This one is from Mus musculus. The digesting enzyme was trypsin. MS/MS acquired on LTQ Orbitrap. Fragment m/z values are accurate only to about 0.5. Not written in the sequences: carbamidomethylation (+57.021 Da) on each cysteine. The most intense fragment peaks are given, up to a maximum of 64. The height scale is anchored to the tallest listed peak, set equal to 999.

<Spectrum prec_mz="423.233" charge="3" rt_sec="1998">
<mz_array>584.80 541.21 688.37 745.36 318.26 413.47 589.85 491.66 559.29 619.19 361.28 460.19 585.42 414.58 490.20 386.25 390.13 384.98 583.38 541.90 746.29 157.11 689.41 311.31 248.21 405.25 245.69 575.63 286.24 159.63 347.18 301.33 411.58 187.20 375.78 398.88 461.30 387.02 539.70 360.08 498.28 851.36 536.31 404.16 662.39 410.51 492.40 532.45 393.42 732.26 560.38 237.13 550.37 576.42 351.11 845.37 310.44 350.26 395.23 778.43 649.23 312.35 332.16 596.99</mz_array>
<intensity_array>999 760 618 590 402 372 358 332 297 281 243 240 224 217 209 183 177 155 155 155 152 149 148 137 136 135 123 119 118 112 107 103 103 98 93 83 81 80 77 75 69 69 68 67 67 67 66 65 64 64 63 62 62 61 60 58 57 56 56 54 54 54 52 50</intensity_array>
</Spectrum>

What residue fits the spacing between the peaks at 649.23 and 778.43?
Difference 129.20, in line with glutamate (E) (residue mass 129.04).

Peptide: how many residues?
Peptide length = 11 residues.

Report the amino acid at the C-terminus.
Arginine, i.e. R.

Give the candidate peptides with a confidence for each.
{"VSVHIIEGDHR(+6)": "very strong"}

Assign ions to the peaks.
159.63 y2++, 187.20 b2, 245.69 y4++, 286.24 b3, 318.26 y2, 361.28 y9+++, 390.13 b7++ or y10+++, 405.25 b4-H2O, 490.20 y4, 491.66 y8++, 536.31 b5, 541.21 y9++, 584.80 y10++, 619.19 y5, 649.23 b6, 732.26 y6, 778.43 b7, 845.37 y7

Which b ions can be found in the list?
b2, b3, b5, b6 and b7.

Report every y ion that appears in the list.
y2, y4, y5, y6, y7, y8, y9 and y10.

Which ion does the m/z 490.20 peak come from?
That's y4 at m/z 490.20, in other words the last 4 residues (GDHR), charge 1+.